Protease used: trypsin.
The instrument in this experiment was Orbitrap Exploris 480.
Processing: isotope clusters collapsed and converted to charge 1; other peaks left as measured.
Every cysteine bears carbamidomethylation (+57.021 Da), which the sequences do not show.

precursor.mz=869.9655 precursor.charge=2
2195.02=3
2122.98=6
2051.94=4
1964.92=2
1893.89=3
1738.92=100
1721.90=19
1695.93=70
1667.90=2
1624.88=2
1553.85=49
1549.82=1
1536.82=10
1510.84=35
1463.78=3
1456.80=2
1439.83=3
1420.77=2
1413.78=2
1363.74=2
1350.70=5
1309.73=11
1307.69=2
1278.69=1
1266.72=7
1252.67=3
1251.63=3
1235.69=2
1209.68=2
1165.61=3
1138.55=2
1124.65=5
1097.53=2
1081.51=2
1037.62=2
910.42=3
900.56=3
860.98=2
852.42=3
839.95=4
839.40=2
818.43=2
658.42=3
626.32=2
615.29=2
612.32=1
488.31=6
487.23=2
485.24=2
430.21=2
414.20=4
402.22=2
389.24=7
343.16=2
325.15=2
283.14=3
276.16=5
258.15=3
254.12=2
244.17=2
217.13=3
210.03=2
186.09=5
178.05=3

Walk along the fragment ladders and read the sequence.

In neutral form, the 2+ precursor at m/z 869.9655 has a mass of 1737.916 Da.

Beginning at water plus a proton (19.018), read the y ions from the C-terminus:
y2 276.16: +257.14 = a gap that fits E + K, or R + T (order open)
y3 389.24: +113.08 = L/I
y4 488.31: +99.07 = V
y6 658.42: +170.11 = a gap that fits A + V, or G + L/I (order open)
y8 900.56: +242.14 = a gap that fits E + L/I, or K + N (order open)
y9 1037.62: +137.06 = H
y10 1124.65: +87.03 = S
y ion 1309.73: +185.08 = a gap that fits A + N, or G + Q (order open)
y ion 1456.80: +147.07 = F
y ion 1553.85: +97.05 = P
y ion 1667.90: +114.05 = N
From the last y ion up to MH+: 71.02 = A

Take a proton (1.007) as the start and read the b series from the N-terminus:
b2 186.09: +185.08 = a gap that fits A + N, or G + Q (order open)
b3 283.14: +97.05 = P
b4 430.21: +147.07 = F
b5 487.23: +57.02 = G
b ion 615.29: +128.06 = a gap that fits Q, or A + G (order open)
b ion 910.42: +295.13 = a stretch of undetermined residues
b ion 1081.51: +171.09 = K(+43.01)
b ion 1138.55: +57.04 = G
b ion 1251.63: +113.08 = L/I
b ion 1350.70: +99.07 = V
b ion 1463.78: +113.08 = L/I
Whole peptide (MH+, less water) minus the last b ion: 257.13 = a gap that fits A + W, or E + K, or R + T (order open)

From b 910.42, y 900.56 and the neutral mass: 71.05 = A

Result: ANPFG<128.06>SHAK(carb)GLVL<257.14>, incomplete where a mass is shown. Read L as L or I.

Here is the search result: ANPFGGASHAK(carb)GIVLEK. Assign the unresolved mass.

- GA: calculated 128.059, observed 128.06
- EK: calculated 257.138, observed 257.14
Total: 1737.916 Da calculated, 1737.916 Da from the precursor.

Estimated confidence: 90%
Explained peaks:
186.09: b2
258.15: y2-H2O
276.16: y2
283.14: b3
389.24: y3
402.22: a4
430.21: b4
487.23: b5
488.31: y4
615.29: b7
626.32: b13++
658.42: y6
900.56: y8
910.42: b10
1037.62: y9
1081.51: b11
1124.65: y10
1138.55: b12
1235.69: y12-NH3
1251.63: b13
1309.73: y13
1350.70: b14
1456.80: y14
1463.78: b15
1536.82: y15-NH3
1553.85: y15
1667.90: y16
1738.92: precursor